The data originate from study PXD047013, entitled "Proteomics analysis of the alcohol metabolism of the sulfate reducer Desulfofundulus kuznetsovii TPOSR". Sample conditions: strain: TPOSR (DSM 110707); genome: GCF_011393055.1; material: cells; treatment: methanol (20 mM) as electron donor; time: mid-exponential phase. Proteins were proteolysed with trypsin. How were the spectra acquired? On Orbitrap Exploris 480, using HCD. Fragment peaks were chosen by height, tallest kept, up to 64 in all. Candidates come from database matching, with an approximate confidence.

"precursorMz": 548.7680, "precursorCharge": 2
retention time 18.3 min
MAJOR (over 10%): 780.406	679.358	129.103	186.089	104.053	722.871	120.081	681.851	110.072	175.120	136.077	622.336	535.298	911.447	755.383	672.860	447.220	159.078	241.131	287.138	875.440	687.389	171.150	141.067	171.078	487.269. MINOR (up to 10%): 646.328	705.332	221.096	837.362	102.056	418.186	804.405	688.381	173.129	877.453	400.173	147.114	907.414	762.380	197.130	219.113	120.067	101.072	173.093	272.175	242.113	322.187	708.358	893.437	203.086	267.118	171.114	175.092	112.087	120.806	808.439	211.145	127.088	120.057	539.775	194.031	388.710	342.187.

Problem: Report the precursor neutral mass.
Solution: A neutral mass of 1095.521 Da follows from (m/z − 1.00728) × 2.

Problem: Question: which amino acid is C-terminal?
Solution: R, that is, arginine.

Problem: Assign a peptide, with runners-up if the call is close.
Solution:
  GGAMTGSGGVFR (very strong, 99%)

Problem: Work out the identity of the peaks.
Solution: 175.120 = y_1, 322.187 = y_2, 535.298 = y_5, 622.336 = y_6, 679.358 = y_7, 780.406 = y_8, 911.447 = y_9, 186.089 = b_3, 893.437 = y_9-H2O, 447.220 = y_9-H2O++, 141.067 = internal-TG-H2O, 159.078 = internal-TG, 175.092 = internal-AM-CO, 203.086 = internal-AM, 104.053 = Imm-M, 112.087 = Imm-R-NH3, 120.081 = Imm-F

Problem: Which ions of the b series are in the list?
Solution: b3.

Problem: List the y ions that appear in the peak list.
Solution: y1, y2, y5, y6, y7, y8 and y9.